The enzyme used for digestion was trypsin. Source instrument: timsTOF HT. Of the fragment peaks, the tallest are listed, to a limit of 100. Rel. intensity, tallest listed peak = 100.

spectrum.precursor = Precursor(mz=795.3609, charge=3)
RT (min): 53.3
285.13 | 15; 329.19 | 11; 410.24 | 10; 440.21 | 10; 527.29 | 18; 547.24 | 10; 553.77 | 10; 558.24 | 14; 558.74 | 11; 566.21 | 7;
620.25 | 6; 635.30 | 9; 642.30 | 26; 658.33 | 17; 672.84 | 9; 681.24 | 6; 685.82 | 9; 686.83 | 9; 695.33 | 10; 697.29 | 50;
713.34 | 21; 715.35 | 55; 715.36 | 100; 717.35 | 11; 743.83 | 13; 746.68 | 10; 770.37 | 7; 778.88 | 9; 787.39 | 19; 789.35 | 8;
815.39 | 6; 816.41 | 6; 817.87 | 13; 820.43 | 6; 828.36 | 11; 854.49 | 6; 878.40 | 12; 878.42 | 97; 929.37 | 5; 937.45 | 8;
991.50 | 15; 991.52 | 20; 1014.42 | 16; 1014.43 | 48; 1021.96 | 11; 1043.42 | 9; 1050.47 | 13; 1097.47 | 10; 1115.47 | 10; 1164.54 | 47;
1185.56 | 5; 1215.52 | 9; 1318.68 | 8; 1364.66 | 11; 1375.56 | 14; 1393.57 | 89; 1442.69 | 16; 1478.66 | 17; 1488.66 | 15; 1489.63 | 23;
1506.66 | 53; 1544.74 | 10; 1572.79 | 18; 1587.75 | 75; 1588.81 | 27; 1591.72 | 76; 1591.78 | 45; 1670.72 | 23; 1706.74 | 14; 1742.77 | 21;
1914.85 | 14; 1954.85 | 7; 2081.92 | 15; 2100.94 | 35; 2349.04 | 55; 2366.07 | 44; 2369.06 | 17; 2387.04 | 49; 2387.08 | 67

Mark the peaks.
527.29 is y5; 658.33 is y6 +M; 715.36 is y7 +G; 878.42 is y8 +Y; 991.50 is y9 +L; 553.77 is y10(2+) +D; 635.30 is y11(2+) +Y; 685.82 is y12(2+) +T; 1742.77 is y16; 1914.85 is y18 +AT; 1021.96 is y19(2+) +Q; 1050.47 is y20(2+) +G; 285.13 is b2 +FH; 642.30 is b6; 713.34 is b7 +A; 828.36 is b8 +N(deam); 1014.43 is b10 +GE; 1115.47 is b11 +T; 558.24 is b11(2+); 1393.57 is b13 +YD; 697.29 is b13(2+); 1506.66 is b14 +L; 2081.92 is y20-H2O; 695.33 is b7-H2O; 1097.47 is b11-H2O; 1375.56 is b13-H2O; 1488.66 is b14-H2O; 1489.63 is b14-NH3; 1478.66 is a14; 789.35 is precursor-H2O(3+)

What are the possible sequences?
* FHGQATAN(deam)GETYDLYGMTAAHK [98%]